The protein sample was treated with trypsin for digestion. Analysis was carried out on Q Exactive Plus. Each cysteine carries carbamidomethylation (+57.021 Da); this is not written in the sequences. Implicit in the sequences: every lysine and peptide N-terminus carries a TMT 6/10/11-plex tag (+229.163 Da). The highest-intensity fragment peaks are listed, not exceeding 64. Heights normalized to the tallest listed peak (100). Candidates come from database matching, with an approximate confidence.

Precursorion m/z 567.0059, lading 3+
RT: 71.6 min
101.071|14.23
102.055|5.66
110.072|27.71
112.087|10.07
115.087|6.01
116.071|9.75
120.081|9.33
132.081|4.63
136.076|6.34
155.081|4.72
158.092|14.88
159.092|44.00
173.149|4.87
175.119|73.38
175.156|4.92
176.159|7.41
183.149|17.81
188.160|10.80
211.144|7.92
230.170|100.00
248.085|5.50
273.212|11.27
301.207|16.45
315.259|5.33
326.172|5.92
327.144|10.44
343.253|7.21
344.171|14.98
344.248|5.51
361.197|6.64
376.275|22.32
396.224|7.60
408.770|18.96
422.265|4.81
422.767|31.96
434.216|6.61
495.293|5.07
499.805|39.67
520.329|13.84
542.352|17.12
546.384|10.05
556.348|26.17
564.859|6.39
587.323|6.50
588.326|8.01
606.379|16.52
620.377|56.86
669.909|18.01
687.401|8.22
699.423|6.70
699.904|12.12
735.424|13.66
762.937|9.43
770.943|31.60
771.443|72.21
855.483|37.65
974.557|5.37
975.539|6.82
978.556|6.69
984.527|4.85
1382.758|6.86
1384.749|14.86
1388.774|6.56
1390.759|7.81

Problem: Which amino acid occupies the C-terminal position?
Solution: Arginine (R)

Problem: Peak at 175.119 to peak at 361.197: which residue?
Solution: A residue mass of 186.079, that of tryptophan (W), matches the observed gap of 186.078.

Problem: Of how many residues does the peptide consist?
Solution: 11 amino acid residues.

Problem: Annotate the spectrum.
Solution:
mz,ion
101.071,imm(Q)
102.055,imm(E)
112.087,imm(R-NH3)
155.081,internal PG
158.092,y1-NH3
159.092,imm(W)
175.119,y1
230.170,tag ion
273.212,a1
301.207,b1
344.171,y2-NH3
361.197,y2
396.224,internal PGLQ
422.767,b4 2+
495.293,internal PGLQV
499.805,b6 2+
556.348,b7 2+
588.326,y4
620.377,b8 2+
669.909,b9 2+
699.904,y10 2+
855.483,y7
984.527,y8

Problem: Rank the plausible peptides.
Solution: AGKEPGLQVWR
Certainty: 0.99

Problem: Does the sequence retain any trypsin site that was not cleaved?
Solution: The sequence shows 1: after K3.

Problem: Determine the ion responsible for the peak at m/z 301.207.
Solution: The peak at m/z 301.207 comes from b1, that is, the first residue (A), charge 1+.